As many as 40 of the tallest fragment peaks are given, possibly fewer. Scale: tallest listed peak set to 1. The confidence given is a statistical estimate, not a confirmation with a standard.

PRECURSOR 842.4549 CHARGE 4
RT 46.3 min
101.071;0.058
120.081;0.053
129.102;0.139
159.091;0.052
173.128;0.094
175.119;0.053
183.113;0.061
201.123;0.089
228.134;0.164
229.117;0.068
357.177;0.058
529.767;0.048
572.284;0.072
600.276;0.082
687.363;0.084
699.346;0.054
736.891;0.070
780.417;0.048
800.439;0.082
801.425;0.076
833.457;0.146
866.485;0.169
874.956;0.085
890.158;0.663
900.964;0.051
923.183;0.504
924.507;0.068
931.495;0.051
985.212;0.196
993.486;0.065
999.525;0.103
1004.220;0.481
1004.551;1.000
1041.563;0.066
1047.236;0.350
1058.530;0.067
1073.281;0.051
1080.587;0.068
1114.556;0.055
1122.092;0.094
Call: GAVEGWVAVVRPGNILFEVGGVTESQAREALR
P(correct): 0.90
Modified residues: none
Molecular formula: C149H240N44O45
Monoisotopic mass: 3365.7844 Da
Precursor error: +1.8 ppm
Intensity explained: 86%
Organism: Akkermansia muciniphila
Measured neutral mass: 3365.790 Da
Fragment assignments: y28^3 iso1 (1004.551); y25^3 (890.158); y26^3 (923.183); y28^3 (1004.220); y29^3 (1047.236); y27^3 (985.212); y24^3 (866.485); b3 (228.134); y23^3 (833.457); y21^2 (1122.092); VT-28 internal (173.128); VT internal (201.123); y16^2 (874.956); y13^2 (687.363); y22^3 (800.439); b6 (600.276); y15^2 (801.425); y10-17^2 (572.284); y14^2 (736.891); y9-18 (1041.563); VT-18 internal (183.113); a2 (101.071); b4 (357.177); b7 (699.346); F immonium (120.081); y1 (175.119); W immonium (159.091); y17^2 (931.495)

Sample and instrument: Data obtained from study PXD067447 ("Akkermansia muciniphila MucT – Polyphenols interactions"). Origin (species): Akkermansia muciniphila ATCC BAA-835. Sample conditions: strain: MucT (ATCC BAA-835); material: cells; medium: basal medium; treatment: vehicle control; time: 12 h. Digestion was done with trypsin. Spectra from Orbitrap Exploris 480, fragmentation method HCD.